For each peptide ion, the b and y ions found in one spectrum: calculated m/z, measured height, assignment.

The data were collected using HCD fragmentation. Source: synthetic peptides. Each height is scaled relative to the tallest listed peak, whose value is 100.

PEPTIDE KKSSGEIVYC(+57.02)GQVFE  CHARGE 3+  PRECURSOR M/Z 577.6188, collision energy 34
129.10 | 28 = b2^2+
148.06 | 100 = y1
257.20 | 6 = b2
295.13 | 84 = y2
309.17 | 1 = b6^2+
344.23 | 1 = b3
365.71 | 5 = b7^2+
394.20 | 2 = y3
415.24 | 7 = b8^2+
431.26 | 1 = b4
488.28 | 1 = b5
496.77 | 7 = b9^2+
576.79 | 10 = b10^2+
579.28 | 1 = y5
605.30 | 6 = b11^2+
617.33 | 15 = b6
669.33 | 29 = b12^2+
718.86 | 10 = b13^2+
730.41 | 18 = b7
792.40 | 2 = b14^2+
829.48 | 17 = b8
992.54 | 7 = b9
1152.57 | 1 = b10
1209.59 | 2 = b11
1337.65 | 1 = b12

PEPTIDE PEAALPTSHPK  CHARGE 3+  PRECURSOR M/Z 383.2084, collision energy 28
147.11 | 10 = y1
227.10 | 21 = b2
244.17 | 37 = y2
298.14 | 42 = b3
333.68 | 50 = y6^2+
369.18 | 100 = b4
381.22 | 7 = y3
390.22 | 2 = y7^2+
468.26 | 18 = y4
482.26 | 35 = b5
501.26 | 2 = b10^2+
525.78 | 4 = y10^2+
569.30 | 48 = y5
666.36 | 50 = y6

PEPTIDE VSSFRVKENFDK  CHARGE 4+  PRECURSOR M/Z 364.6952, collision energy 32
147.11 | 100 = y1
187.11 | 6 = b2
262.14 | 96 = y2
390.70 | 4 = y6^2+
394.88 | 4 = y9^3+
409.21 | 51 = y3
423.89 | 19 = y10^3+
437.22 | 3 = b11^3+
452.90 | 17 = y11^3+
518.28 | 18 = y8^2+
523.25 | 41 = y4
577.31 | 20 = b5
591.82 | 68 = y9^2+
635.33 | 79 = y10^2+
652.29 | 40 = y5
780.39 | 11 = y6
879.46 | 6 = y7

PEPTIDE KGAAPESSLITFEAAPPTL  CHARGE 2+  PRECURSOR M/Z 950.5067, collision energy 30
132.10 | 1 = y1
233.15 | 3 = y2
328.20 | 2 = b4
330.20 | 10 = y3
427.26 | 100 = y4
498.29 | 3 = y5
528.29 | 1 = b11^2+
666.35 | 2 = b13^2+
701.86 | 1 = b14^2+
728.36 | 1 = b8
841.44 | 2 = b9
884.96 | 2 = b18^2+
954.53 | 5 = b10
1055.57 | 3 = b11
1202.64 | 1 = b12
1331.68 | 2 = b13
1402.72 | 2 = b14
1473.76 | 9 = b15

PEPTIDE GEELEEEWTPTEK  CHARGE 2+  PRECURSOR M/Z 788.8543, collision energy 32
147.11 | 4 = y1
187.07 | 52 = b2
276.16 | 7 = y2
316.11 | 47 = b3
377.20 | 6 = y3
429.20 | 9 = b4
474.26 | 100 = y4
558.24 | 5 = b5
575.30 | 32 = y5
687.28 | 4 = b6
761.38 | 21 = y6
816.33 | 3 = b7
890.43 | 21 = y7
1019.47 | 36 = y8
1103.45 | 2 = b9
1148.51 | 33 = y9
1261.59 | 12 = y10
1390.64 | 3 = y11